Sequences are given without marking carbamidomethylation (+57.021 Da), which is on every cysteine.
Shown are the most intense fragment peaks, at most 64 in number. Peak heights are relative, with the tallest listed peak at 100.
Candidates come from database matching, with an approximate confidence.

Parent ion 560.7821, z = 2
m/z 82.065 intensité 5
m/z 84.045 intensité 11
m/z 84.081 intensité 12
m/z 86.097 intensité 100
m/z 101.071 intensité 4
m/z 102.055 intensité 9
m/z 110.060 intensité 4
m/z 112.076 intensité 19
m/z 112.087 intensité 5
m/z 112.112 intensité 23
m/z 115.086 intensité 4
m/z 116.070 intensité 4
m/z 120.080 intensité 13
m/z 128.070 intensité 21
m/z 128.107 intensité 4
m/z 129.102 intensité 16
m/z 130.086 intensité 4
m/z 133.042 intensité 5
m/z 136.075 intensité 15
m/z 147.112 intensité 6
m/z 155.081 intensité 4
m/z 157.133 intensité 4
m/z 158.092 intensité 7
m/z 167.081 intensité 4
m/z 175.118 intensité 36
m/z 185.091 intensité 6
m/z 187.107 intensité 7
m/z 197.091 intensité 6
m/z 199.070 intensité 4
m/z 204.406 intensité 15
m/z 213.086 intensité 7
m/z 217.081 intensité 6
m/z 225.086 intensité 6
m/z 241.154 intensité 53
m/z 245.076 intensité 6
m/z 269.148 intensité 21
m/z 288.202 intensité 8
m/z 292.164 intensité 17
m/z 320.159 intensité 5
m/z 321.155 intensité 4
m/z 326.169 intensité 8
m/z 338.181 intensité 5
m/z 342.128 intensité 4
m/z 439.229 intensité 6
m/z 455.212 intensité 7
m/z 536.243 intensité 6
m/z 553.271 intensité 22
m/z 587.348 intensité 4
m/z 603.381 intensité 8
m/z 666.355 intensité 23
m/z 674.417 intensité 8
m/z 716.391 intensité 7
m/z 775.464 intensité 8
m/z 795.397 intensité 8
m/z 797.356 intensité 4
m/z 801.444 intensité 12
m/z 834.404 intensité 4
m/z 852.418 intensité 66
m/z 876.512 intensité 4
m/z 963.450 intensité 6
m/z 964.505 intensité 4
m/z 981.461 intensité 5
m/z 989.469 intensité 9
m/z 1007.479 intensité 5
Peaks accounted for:
E-H2O immonium	84.045
L/I immonium	86.097
E immonium	102.055
R-NH3 immonium	112.087
a1	112.112
Y immonium	136.075
y1-NH3	158.092
y1	175.118
a2	241.154
b2	269.148
y2-NH3	321.155
b3	326.169
y2	338.181
y3	439.229
b4	455.212
y4-NH3	536.243
y4	553.271
y5	666.355
y6	795.397
y7-H2O	834.404
y7	852.418
y8-H2O	963.450
y8	981.461
Proposed sequence: (+26.02)-LEGEINTYR
Estimated probability: 80%
Competing matches: none close
Precursor neutral mass: 1119.550 Da

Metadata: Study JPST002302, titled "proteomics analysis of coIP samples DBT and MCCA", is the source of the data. Sampled organism(s): Mus musculus. Conditions of this sample: genotype: wild type; treatment: anti-MCCA antibody pull-down. Proteolytic enzyme: trypsin. Fragmentation: HCD; instrument: Q Exactive.